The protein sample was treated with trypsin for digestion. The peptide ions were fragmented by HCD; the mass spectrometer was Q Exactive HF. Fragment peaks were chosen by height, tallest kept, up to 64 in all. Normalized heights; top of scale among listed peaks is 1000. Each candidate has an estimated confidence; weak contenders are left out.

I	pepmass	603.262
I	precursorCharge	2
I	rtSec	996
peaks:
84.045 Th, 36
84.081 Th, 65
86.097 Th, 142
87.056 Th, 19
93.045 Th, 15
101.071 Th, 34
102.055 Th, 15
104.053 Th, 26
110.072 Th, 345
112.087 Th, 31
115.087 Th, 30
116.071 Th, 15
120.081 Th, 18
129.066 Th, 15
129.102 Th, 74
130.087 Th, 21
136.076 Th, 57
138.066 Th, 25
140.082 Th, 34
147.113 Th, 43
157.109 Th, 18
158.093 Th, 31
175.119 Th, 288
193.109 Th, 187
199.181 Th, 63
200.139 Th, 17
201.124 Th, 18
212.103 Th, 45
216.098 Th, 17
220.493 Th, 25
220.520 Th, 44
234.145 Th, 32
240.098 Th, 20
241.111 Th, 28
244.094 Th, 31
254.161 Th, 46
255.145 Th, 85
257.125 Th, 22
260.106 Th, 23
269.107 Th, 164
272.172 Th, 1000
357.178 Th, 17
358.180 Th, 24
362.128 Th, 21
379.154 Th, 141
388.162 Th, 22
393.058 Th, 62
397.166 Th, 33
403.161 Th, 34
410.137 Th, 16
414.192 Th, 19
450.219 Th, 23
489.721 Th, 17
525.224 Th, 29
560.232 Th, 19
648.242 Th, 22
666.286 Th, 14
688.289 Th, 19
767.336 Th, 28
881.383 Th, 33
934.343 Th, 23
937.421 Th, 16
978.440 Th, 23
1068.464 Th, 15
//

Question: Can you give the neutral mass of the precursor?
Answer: Applying (m/z − 1.00728) × 2 yields 1204.509 Da.

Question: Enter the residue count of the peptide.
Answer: 9 amino acid residues.

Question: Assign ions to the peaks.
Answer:
175.12,y1
272.17,y2
937.42,y7
1068.46,y8
269.11,b2
397.17,b3
525.22,b4
688.29,b5
157.11,y1-H2O
158.09,y1-NH3
254.16,y2-H2O
255.15,y2-NH3
379.15,b3-H2O
241.11,a2
257.13,internal QQ
260.11,internal MQ
388.16,internal MQQ
410.14,internal YMD
84.05,Imm-Q-NH3
101.07,Imm-Q
104.05,Imm-M
110.07,Imm-H
112.09,Imm-R-NH3
136.08,Imm-Y

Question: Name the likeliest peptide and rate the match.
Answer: HMQQYMDPR
Match probability: 99%

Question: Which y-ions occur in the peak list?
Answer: y1, y2, y7 and y8.

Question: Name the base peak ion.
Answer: The ion y2 accounts for m/z 272.172: the last 2 residues (PR), charge 1+.

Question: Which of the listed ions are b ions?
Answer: b2, b3, b4 and b5.